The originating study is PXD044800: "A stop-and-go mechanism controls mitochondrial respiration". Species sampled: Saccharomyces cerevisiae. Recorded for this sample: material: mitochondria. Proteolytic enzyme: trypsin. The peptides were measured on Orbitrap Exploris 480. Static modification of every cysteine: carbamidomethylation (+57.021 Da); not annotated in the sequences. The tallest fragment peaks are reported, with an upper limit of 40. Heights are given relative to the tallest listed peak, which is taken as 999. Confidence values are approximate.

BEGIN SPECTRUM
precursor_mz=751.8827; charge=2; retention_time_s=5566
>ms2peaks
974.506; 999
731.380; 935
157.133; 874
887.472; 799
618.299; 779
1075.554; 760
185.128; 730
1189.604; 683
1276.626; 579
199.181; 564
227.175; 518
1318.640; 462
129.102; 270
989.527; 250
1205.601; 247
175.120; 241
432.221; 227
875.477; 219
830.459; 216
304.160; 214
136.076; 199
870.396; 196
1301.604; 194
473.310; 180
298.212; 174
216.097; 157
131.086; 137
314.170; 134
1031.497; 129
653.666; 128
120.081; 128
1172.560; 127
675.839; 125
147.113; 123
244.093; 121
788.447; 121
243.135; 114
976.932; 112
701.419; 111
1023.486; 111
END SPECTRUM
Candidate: ALENTSGVIWQER
Confidence: near certain, 99%
Theoretical neutral mass: 1501.7525 Da | Error: -1.1 ppm | Explained intensity: 65% | Bonds covered: 11 of 12 | Source protein: Early meiotic induction protein 1 (EMI1, Q04406) | Position in protein: 169-181 | Organism: Saccharomyces cerevisiae | Precursor neutral mass: 1501.751 Da
Ion assignments: 175.120: y1+, 304.160: y2+, 432.221: y3+, 618.299: y4+, 731.380: y5+, 830.459: y6+, 887.472: y7+, 974.506: y8+, 1075.554: y9+, 1189.604: y10+, 1318.640: y11+, 185.128: b2+, 314.170: b3+, 1172.560: y10-NH3+, 1301.604: y11-NH3+, 157.133: a2+, 216.097: int. NT, 243.135: int. LE, 244.093: int. EN